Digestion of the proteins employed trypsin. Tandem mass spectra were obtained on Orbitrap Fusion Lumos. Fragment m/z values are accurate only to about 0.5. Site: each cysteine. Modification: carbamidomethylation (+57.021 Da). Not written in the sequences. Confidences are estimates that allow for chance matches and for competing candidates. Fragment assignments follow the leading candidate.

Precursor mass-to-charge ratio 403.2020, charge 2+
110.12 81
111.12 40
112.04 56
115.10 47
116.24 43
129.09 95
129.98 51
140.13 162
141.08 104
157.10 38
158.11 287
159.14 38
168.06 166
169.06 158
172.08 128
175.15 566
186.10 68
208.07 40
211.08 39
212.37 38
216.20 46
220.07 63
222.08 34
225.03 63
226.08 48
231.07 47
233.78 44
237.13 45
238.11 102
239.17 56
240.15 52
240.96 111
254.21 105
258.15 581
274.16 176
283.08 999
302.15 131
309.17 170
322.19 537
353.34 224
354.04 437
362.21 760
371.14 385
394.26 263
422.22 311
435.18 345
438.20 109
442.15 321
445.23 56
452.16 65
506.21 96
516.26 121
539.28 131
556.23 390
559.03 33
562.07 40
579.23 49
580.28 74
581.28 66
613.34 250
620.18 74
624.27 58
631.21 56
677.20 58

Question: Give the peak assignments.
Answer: y1 (175.15), y2 (322.19), y3 (435.18), y4 (506.21), y5 (620.18), y6 (677.20), b2 (186.10), b4 (371.14), b6 (631.21), y1-H2O (157.10), b2-H2O (168.06), b3-NH3 (283.08), b6-H2O (613.34), a2 or y1-NH3 (158.11), prec-H2O(2+) (394.26)

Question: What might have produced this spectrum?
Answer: QGNAIM[+15.9949]R
Confidence: confident, 99%

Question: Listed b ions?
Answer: b2, b4 and b6.

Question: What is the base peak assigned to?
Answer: The ion at m/z 283.08 is b3-NH3, corresponding to the first 3 residues (QGN), charge 1+ after loss of ammonia.

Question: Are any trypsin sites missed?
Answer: No missed cleavages.

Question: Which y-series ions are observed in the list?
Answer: y1, y2, y3, y4, y5 and y6.